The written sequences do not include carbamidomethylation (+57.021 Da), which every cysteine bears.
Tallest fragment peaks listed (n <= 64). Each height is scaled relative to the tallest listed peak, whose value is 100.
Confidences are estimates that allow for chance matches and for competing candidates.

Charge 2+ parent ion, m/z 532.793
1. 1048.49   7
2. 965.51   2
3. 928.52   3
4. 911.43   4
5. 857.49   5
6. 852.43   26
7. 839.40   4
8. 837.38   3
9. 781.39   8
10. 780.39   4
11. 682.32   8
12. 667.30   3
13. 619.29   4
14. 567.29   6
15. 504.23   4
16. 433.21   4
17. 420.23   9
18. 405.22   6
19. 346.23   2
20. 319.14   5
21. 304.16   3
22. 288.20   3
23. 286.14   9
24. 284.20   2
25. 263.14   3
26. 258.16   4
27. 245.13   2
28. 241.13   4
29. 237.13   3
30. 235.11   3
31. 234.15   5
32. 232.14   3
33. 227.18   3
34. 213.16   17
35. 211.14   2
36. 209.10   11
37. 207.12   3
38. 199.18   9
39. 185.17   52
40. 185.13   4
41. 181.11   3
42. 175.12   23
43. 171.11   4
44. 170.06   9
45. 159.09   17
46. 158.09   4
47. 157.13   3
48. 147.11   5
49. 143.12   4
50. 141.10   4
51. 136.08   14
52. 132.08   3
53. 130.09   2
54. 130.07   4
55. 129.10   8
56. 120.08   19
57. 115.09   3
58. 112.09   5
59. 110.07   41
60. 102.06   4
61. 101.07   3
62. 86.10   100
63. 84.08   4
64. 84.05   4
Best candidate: VIAVDFWSK (firm)
Formula: C52H77N11O13 | Calculated monoisotopic mass: 1063.5702 Da | Explained intensity: 58% | Bond coverage: 8 of 8 | Protein match: Succinate dehydrogenase/Fumarate reductase transmembrane subunit (SRIMR7_15080, A0ABY3Z1P2) | Residues: 80-88 | Neutral mass: 1063.571 Da | Order not fixed by the main ion series: none
What each peak is: [(84.08, "imm(K-NH3)"), (86.10, "imm(L/I)"), (120.08, "imm(F)"), (129.10, "y1-H2O"), (130.09, "y1-NH3"), (143.12, "int(AV-CO)"), (147.11, "y1"), (157.13, "int(IA-CO)"), (159.09, "imm(W)"), (171.11, "int(AV)"), (185.13, "int(IA)"), (185.17, "a2"), (213.16, "b2"), (234.15, "y2"), (284.20, "b3"), (286.14, "int(AVD)"), (420.23, "y3"), (433.21, "int(AVDF)"), (567.29, "y4"), (682.32, "y5"), (781.39, "y6"), (852.43, "y7"), (965.51, "y8")]

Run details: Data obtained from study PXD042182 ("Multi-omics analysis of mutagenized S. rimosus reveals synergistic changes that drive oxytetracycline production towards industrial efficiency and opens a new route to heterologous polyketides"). organism=Streptomyces rimosus subsp. rimosus. The sample: material: cells. Digestion enzyme: trypsin. Mass spectrometer used: Q Exactive HF. These are deconvoluted peaks, so an ion of higher charge, the precursor included, can appear at its 1+ m/z.